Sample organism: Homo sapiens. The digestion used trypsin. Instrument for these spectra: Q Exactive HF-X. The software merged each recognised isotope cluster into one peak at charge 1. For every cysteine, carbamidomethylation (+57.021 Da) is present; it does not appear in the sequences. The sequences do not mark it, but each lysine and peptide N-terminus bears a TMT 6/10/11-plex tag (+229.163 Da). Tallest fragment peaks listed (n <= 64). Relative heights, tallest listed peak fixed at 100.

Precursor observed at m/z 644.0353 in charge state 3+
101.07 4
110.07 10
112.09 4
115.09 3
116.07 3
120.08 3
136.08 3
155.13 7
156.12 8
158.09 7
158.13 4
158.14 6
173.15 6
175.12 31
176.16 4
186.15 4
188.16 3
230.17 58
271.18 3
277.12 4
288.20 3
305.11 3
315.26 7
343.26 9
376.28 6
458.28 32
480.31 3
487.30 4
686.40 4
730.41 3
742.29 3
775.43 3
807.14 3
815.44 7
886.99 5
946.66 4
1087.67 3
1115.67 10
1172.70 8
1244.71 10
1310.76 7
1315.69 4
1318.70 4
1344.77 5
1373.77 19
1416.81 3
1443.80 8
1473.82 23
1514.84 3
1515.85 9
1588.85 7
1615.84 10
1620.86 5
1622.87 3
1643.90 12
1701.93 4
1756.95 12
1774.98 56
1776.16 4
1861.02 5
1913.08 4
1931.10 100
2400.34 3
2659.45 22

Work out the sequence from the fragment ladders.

Taking the precursor at m/z 644.0353 with its charge of 3+, we get a neutral mass of 1929.084 Da.

The y series is read from the C-terminus and starts from water plus a proton (19.018):
y1 175.12: +156.10 = R
y2 288.20: +113.08 = L/I
y4 487.30: +199.10 = a gap that fits A + Q (order open)
y6 686.40: +199.10 = a gap that fits A + Q (order open)
y7 815.44: +129.04 = E
y8 1172.70: +357.26 = K(+229.16)
From: last y ion; to: whole peptide (MH+); difference: 757.39 = a gap, not read here

b series, N-terminal end first, starting from the mass of a proton (1.007):
b1 343.26: +342.25 = L/I with the terminal +229.16
b2 458.28: +115.02 = D
b(n) 1115.67: +657.39 = a gap, not read here
b(n) 1244.71: +129.04 = E
b(n) 1443.80: +199.09 = a gap that fits A + Q (order open)
b(n) 1514.84: +71.04 = A
From the final b ion to the full peptide (MH+, water subtracted): 397.24 = a gap, not read here

Between the cleavages of b 458.28 and y 1172.70, by the precursor mass: 300.12 = a gap that fits H + Y, or N + W (order open)
Between the cleavages of b 1514.84 and y 288.20, by the precursor mass: 128.06 = Q

So far the sequence reads LD[300.12]KE[199.09]AQLR, with masses in place of the unread parts. I and L are not distinguished.

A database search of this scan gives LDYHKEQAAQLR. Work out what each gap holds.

YH weighs 300.122, for the gap of 300.12.
QA weighs 199.096, for the gap of 199.09.
Calculated mass 1929.084 Da; observed 1929.084 Da.

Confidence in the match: 99%
Annotated peaks: 230.17 cleaved tag; 458.28 b2; 175.12 y1; 1244.71 b6; 1115.67 b5; 110.07 imm. H; 343.26 b1; 1172.70 y8; 1443.80 b8; 315.26 a1; 815.44 y7; 158.09 y1-17; 686.40 y6; 112.09 imm. R-17; 487.30 y4; 101.07 imm. Q; 1514.84 b9; 136.08 imm. Y; 271.18 y2-17; 288.20 y2; 1087.67 a5